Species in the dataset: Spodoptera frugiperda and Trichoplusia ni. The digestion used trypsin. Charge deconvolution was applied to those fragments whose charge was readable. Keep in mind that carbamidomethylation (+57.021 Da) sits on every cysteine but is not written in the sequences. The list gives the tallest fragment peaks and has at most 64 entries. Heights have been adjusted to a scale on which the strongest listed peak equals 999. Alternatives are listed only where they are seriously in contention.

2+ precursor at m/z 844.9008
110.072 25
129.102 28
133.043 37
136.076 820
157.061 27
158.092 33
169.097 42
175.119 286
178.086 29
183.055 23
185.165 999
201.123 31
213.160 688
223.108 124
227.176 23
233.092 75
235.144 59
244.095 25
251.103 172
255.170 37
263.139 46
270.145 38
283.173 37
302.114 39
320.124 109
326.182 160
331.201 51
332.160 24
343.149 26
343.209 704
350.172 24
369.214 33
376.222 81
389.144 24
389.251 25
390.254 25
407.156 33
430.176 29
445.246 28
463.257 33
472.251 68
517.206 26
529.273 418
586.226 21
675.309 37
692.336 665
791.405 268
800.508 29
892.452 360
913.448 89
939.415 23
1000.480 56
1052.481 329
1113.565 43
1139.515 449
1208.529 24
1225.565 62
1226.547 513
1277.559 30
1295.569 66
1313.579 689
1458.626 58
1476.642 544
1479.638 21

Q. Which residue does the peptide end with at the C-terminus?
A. Arginine, R.

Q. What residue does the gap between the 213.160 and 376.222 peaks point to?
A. The distance between the peaks is 163.062, which fits the residue mass of tyrosine (Y), 163.063.

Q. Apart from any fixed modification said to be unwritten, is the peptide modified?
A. Modifications to report: none.

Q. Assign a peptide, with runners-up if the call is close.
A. {"LVYSSSCTVYGEPAR": 0.99}

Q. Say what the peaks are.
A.
y1 175.12
y3 343.21
y4 472.25
y5 529.27
y6 692.34
y7 791.41
y8 892.45
y9 1052.48
y10 1139.52
y11 1226.55
y12 1313.58
y13 1476.64
b2 213.16
b3 376.22
b4 463.26
y1-17 158.09
y3-17 326.18
y6-17 675.31
y11-18 1208.53
y12-18 1295.57
y13-18 1458.63
b4-18 445.25
a2 185.17
internal-PA 169.10
internal-TV 201.12
internal-YS-28 223.11
internal-YS-18 233.09
internal-VY-28 235.14
internal-YS 251.10
internal-VY 263.14
internal-VYS-18 332.16
internal-VYS 350.17
imm(C(cam)) 133.04
imm(Y) 136.08

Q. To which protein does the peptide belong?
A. UDP-glucose 4-epimerase (SFRICE_005904, A0A2H1VIP0, Spodoptera frugiperda), residues 132 to 146.

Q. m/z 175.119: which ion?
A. The peak at m/z 175.119 belongs to y1, i.e. the last residue (R), charge 1+.